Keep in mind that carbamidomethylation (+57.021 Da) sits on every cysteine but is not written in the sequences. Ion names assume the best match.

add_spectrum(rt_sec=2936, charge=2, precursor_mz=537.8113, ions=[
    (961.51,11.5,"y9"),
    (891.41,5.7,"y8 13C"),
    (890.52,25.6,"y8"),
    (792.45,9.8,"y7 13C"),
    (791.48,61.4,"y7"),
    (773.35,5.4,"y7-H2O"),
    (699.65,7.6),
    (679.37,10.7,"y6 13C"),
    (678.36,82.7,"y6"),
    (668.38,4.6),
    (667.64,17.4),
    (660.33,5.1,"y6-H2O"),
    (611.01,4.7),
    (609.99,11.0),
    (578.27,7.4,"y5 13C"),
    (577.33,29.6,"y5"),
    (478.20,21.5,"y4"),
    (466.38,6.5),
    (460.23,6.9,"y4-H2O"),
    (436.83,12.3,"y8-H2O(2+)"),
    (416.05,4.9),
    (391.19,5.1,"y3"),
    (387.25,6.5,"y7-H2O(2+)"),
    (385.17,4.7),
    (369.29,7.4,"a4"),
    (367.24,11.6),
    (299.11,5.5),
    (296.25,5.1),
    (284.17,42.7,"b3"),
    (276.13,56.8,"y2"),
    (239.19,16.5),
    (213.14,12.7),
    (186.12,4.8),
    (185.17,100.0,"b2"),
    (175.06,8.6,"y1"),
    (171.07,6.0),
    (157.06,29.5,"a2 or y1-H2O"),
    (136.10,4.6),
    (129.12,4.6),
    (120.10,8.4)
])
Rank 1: IAVLTVSDTR
Chance of being right: 99%
Modified residues: none | Monoisotopic mass: 1073.6081 Da | Mass error: -0.0 ppm | Matched intensity: 80% | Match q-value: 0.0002 | Measured neutral mass: 1073.608 Da | Stretches of unproven order: none

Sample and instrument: Species in the dataset: Rhizobium sp. Leaf68 and Sphingomonas sp. Leaf257. Two leaf commensal bacteria, Sphingomonas Leaf257 and Rhizobium Leaf68, were recovered from Arabidopsis phyllosphere after mono- or co-colonization and their proteomes compared. Growth on agar served as a reference to in planta conditions. The aim was to test whether co-occurrence shifts proteome allocation. Enzyme: trypsin. The instrument in this experiment was Orbitrap Fusion; ions were fragmented by HCD. Fragment masses are of low resolution, good to about 0.5 m/z.